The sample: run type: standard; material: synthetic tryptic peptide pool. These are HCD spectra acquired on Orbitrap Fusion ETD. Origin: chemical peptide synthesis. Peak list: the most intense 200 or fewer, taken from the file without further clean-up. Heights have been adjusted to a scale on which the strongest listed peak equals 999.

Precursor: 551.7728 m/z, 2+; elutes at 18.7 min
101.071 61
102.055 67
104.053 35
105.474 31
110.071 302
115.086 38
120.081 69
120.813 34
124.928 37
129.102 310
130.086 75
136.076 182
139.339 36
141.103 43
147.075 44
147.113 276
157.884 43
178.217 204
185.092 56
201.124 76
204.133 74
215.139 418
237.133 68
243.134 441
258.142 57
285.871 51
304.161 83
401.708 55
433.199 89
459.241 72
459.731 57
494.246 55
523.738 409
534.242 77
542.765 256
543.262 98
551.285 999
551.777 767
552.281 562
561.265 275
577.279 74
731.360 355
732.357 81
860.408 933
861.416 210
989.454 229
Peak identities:
101.07,imm Q
102.06,imm E
215.14,a2
243.13,b2
304.16,y2
433.20,y3
542.77,precursor-H2O++
543.26,precursor-H2O++ iso1
551.78,precursor++
552.28,precursor++ iso1
561.27,y4
731.36,y6
732.36,y6 iso1
860.41,y7
861.42,y7 iso1
989.45,y8
Potential peptides:
- LEEGIQEER	99%
Modified residues: none; Monoisotopic mass: 1101.5302 Da; Precursor error: +0.8 ppm; Intensity explained: 56%; Observed mass: 1101.531 Da